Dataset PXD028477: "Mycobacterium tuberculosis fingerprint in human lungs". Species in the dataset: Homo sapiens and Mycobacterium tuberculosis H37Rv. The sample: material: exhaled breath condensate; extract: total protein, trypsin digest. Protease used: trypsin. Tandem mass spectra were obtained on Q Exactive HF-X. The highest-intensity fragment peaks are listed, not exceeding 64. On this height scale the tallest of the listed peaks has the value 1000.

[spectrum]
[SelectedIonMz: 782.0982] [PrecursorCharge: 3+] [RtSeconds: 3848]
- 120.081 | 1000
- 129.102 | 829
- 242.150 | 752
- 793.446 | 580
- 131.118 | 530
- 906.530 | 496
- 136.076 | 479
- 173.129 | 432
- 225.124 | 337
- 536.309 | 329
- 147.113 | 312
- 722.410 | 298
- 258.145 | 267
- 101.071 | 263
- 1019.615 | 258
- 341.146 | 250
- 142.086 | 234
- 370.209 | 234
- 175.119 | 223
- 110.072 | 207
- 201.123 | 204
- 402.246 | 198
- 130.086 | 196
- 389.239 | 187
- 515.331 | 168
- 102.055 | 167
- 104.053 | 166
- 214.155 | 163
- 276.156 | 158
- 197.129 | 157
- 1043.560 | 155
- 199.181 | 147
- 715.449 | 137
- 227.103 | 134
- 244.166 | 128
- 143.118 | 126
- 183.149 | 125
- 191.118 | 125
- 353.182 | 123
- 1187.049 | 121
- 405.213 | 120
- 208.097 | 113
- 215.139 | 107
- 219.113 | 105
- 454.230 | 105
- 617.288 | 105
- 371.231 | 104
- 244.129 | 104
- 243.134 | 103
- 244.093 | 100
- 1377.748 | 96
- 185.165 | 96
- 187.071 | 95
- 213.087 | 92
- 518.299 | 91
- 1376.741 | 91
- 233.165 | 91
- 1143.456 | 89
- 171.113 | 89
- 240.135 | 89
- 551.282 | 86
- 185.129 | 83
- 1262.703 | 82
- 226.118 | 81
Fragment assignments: 101.07: imm(Q), 102.06: imm(E), 120.08: imm(F), 129.10: y1-H2O, 130.09: y1-NH3, 147.11: y1, 185.13: int. LA, 214.16: a2, 215.14: int. LE-CO, 225.12: b2-NH3, 242.15: b2, 243.13: int. LE, 244.09: int. NE, 244.13: int. DK, 258.15: y2-H2O, 276.16: y2, 353.18: b3-NH3, 370.21: b3, 371.23: y3-H2O, 389.24: y3, 405.21: int. AK(cm)F, 518.30: y4-H2O, 536.31: y4, 722.41: y5, 793.45: y6, 906.53: y7, 1019.62: y8, 1043.56: y17-NH3++, 1262.70: y10, 1376.74: y11, 1377.75: y11 iso1
Candidate sequences:
#1 LQQLEDKLNNELLAK(cm)FLEK 75%
Neutral mass: 2343.273 Da